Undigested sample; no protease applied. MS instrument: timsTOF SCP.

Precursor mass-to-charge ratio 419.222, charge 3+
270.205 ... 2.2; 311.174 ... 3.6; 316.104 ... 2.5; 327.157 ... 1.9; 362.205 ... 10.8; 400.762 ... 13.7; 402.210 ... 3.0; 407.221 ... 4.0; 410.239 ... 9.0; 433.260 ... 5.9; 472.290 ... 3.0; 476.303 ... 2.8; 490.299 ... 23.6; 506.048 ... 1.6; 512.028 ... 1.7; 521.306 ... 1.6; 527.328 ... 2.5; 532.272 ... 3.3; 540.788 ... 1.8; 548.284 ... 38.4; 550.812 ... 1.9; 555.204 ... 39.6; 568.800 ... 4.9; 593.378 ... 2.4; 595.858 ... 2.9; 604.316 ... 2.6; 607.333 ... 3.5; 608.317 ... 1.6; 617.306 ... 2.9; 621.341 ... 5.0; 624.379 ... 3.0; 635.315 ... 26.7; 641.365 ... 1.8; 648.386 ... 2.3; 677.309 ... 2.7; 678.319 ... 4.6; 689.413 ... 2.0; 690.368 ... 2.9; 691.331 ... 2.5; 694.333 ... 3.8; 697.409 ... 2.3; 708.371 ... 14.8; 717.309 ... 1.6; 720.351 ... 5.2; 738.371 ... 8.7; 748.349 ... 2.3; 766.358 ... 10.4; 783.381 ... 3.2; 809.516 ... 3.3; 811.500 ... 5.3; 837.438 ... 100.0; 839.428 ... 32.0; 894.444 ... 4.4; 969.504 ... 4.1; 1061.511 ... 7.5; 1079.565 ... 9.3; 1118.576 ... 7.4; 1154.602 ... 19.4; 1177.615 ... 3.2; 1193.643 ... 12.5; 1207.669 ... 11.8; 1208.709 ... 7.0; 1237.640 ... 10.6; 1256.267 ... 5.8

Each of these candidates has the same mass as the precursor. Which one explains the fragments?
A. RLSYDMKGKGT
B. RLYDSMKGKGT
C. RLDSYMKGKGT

B; RLYDSMKGKGT. b and y ions matched: 9 for A, 12 for B and 9 for C.

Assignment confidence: almost certain
Peaks accounted for:
b4 548.28
b5 635.32
y5 490.30
y7 708.37
y4 362.21
b6 766.36
b9 1079.57
a6 738.37
b10-H2O 1118.58
b3 433.26
y6 621.34
b10 2+ 568.80
b7 894.44
y6 2+ 311.17
y5-H2O 472.29
y7-H2O 690.37
b5-H2O 617.31
y6-NH3 604.32
b6-H2O 748.35